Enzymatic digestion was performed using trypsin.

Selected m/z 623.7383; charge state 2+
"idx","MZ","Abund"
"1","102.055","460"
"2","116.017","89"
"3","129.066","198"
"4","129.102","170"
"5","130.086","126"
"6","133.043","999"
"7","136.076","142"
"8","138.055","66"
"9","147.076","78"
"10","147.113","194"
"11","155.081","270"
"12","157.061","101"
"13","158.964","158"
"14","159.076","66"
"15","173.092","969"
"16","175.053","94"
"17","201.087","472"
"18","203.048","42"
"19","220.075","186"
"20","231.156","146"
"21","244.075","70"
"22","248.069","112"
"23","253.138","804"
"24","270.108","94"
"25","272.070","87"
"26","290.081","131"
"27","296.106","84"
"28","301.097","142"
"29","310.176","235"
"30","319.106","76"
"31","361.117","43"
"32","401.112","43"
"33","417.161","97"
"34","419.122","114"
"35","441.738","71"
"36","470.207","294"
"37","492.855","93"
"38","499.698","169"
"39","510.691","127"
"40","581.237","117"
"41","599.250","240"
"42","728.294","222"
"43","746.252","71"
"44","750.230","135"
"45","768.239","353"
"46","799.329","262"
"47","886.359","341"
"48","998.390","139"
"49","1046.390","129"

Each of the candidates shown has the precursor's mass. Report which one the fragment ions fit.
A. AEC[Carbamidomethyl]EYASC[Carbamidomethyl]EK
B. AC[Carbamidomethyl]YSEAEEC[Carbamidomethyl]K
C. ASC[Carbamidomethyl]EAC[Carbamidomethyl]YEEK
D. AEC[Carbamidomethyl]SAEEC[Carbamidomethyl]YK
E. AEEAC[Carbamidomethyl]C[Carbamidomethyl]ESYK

AEC[Carbamidomethyl]SAEEC[Carbamidomethyl]YK, choice D.

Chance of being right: 99%
Annotated peaks:
* 102.06 = E immonium
* 129.10 = y1-H2O
* 130.09 = y1-NH3
* 133.04 = C(cam) immonium
* 136.08 = Y immonium
* 147.11 = y1
* 173.09 = a2
* 201.09 = b2
* 301.10 = int C[Carbamidomethyl]SA-H2O
* 310.18 = y2
* 319.11 = int C[Carbamidomethyl]SA
* 361.12 = b3
* 401.11 = int EEC[Carbamidomethyl]-H2O
* 417.16 = int SAEE
* 419.12 = int EEC[Carbamidomethyl]
* 470.21 = y3
* 581.24 = y4-H2O
* 599.25 = y4
* 728.29 = y5
* 799.33 = y6
* 886.36 = y7
* 1046.39 = y8